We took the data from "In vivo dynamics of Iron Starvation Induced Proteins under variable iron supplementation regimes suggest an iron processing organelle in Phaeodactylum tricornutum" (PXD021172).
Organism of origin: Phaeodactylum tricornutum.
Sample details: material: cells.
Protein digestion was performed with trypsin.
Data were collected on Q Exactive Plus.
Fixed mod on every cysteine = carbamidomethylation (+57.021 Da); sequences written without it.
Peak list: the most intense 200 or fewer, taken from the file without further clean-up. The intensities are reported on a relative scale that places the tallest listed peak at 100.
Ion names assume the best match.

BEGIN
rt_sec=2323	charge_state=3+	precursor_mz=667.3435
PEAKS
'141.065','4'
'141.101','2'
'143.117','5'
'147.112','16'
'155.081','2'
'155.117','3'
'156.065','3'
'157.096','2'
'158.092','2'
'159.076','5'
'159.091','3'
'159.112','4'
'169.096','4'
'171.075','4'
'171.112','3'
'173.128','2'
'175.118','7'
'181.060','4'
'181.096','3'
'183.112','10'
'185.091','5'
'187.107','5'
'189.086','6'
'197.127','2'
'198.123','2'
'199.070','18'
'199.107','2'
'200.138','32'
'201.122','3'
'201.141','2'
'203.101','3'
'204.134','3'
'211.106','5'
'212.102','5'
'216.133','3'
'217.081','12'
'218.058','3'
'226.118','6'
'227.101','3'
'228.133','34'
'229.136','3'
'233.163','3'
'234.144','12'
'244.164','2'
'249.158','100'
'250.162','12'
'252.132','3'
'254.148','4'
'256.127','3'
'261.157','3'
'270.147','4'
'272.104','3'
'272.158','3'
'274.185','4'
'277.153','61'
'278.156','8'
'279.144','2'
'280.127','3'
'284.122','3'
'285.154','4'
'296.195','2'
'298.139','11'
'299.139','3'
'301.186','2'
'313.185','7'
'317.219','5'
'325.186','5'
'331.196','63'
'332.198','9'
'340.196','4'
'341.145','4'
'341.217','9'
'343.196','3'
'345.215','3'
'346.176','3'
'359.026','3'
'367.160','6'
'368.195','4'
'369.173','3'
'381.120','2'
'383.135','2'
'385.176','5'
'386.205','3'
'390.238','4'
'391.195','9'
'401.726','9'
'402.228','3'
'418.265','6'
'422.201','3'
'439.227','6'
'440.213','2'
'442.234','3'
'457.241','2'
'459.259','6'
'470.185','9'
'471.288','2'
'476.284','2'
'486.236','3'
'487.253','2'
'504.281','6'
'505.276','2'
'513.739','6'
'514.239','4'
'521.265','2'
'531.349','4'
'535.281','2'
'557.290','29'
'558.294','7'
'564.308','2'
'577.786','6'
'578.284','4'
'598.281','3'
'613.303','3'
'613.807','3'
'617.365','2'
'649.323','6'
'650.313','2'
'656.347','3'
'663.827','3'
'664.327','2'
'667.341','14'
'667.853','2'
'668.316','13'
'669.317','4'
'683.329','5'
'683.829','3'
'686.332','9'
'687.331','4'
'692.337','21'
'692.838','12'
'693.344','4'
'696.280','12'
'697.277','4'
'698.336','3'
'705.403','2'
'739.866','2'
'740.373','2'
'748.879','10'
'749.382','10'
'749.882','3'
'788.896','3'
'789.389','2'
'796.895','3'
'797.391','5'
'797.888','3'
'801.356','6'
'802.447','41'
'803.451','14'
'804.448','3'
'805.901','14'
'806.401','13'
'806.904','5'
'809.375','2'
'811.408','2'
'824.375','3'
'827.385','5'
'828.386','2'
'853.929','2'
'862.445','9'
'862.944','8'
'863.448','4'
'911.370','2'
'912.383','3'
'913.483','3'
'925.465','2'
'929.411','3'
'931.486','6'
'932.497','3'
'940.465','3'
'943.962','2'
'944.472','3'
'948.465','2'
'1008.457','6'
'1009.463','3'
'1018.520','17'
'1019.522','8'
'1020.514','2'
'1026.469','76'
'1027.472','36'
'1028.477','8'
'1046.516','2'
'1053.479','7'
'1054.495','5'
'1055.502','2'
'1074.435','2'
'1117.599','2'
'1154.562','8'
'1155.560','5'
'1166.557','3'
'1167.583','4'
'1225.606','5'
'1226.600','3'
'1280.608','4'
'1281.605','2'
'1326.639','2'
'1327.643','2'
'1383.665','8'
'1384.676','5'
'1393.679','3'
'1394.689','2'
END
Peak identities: 141.065: internal GT-H2O, 143.117: internal LG-CO, 147.112: y(1), 157.096: y(3)-H2O++, 159.076: internal GT, 171.112: internal LG, 185.091: internal PS, 198.123: internal PQ-CO, 199.107: internal EP-CO, 200.138: internal AK, 201.141: internal AK isotope, 216.133: y(2)-H2O, 226.118: internal PQ, 227.101: internal EP, 228.133: internal IN, 229.136: internal IN isotope, 234.144: y(2), 249.158: a(2), 250.162: a(2) isotope, 254.148: internal LGT-H2O, 270.147: y(5)-H2O++, 272.158: internal LGT, 277.153: b(2), 278.156: b(2) isotope, 285.154: internal NLG, 301.186: internal TAK, 313.185: y(3)-H2O, 331.196: y(3), 332.198: y(3) isotope, 341.145: internal PQD, 341.217: internal INL, 343.196: internal LGTA, 390.238: b(3), 391.195: internal YIN, 470.185: internal PQDE, 476.284: a(4), 487.253: b(4)-NH3, 504.281: b(4), 513.739: y(9)++, 514.239: y(9)++ isotope, 557.290: y(5), 558.294: y(5) isotope, 577.786: y(10)++, 578.284: y(10)++ isotope, 613.303: y(11)++, 613.807: y(11)++ isotope, 617.365: b(5), 663.827: y(12)++, 664.327: y(12)++ isotope, 667.341: precursor+++, 683.329: y(13)-H2O++, 683.829: y(13)-H2O++ isotope, 686.332: y(6), 687.331: y(6) isotope, 692.337: y(13)++, 692.838: y(13)++ isotope, 693.344: y(13)++ 2nd isotope, 696.280: internal PQDEPE, 697.277: internal PQDEPE isotope, 748.879: y(14)++, 749.382: y(14)++ isotope, 749.882: y(14)++ 2nd isotope, 796.895: y(15)-H2O++, 797.391: y(15)-NH3++, 797.888: y(15)-NH3++ isotope, 801.356: y(7), 805.901: y(15)++, 806.401: y(15)++ isotope, 806.904: y(15)++ 2nd isotope, 853.929: y(16)-NH3++, 862.445: y(16)++, 862.944: y(16)++ isotope, 863.448: y(16)++ 2nd isotope, 912.383: y(8)-NH3, 929.411: y(8), 1008.457: y(9)-H2O, 1009.463: y(9)-H2O isotope, 1026.469: y(9), 1027.472: y(9) isotope, 1028.477: y(9) 2nd isotope, 1154.562: y(10), 1155.560: y(10) isotope, 1225.606: y(11), 1226.600: y(11) isotope, 1326.639: y(12), 1327.643: y(12) isotope, 1383.665: y(13), 1384.676: y(13) isotope
Candidate sequences:
#1 LYINLGTAKPQDEPEPSK [probable]
Mods: none
Elemental formula: C89H142N22O30
Explained intensity: 65%
Backbone bonds with an ion: 15 of 17
Taxon: Phaeodactylum tricornutum
Precursor neutral mass: 1999.009 Da
Order not fixed by the main ion series: L1-Y2, P14-E15